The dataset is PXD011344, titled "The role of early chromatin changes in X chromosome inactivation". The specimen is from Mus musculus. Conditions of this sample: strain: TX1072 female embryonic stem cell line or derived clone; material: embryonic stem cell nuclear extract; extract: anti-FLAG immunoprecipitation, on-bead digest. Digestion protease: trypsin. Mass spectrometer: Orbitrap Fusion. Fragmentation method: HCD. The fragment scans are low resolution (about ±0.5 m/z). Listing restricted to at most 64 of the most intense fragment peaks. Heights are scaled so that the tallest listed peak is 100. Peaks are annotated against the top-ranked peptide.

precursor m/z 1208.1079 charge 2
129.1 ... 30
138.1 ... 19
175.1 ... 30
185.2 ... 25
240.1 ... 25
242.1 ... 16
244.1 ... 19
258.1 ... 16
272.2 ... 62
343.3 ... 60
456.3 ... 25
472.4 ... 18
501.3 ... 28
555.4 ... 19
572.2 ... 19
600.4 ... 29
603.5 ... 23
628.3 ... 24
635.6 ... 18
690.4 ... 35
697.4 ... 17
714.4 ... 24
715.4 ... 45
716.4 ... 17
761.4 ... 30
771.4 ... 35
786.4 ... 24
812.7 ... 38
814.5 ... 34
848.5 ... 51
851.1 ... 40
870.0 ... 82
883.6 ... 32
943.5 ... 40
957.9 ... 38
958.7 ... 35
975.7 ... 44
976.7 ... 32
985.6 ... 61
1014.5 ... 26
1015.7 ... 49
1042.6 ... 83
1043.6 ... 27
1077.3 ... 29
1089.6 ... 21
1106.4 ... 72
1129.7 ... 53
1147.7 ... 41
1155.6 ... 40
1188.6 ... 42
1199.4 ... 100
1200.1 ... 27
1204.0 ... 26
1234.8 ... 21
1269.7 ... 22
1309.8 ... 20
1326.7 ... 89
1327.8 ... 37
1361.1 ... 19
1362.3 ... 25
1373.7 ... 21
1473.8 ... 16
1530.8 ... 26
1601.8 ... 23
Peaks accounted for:
175.1 → y1
272.2 → y2
343.3 → y3
456.3 → y4
603.5 → y5
690.4 → y6
761.4 → y7
848.5 → y8
985.6 → y9
1042.6 → y10
1155.6 → y11
1269.7 → y12
635.6 → y12++
1326.7 → y13
1473.8 → y14
1530.8 → y15
1601.8 → y16
851.1 → y17++
1015.7 → y20++
258.1 → b3
501.3 → b5
600.4 → b6
715.4 → b7
814.5 → b8
1089.6 → b11
1373.7 → b14
240.1 → b3-H2O
697.4 → b7-H2O
786.4 → a8
1199.4 → precursor-H2O++
716.4 → b7 iso1
1043.6 → y10 iso1
1327.8 → y13 iso1
Top hit: GSLQDVDVAGFGNLGHSASFLAPR
Reliability: 99%
Not ruled out: none found
PTMs: none | Molecular formula: C106H163N31O34 | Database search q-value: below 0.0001 | Taxon: Mus musculus | Precursor neutral mass: 2414.201 Da | Residues whose order the peaks leave open: G1-L3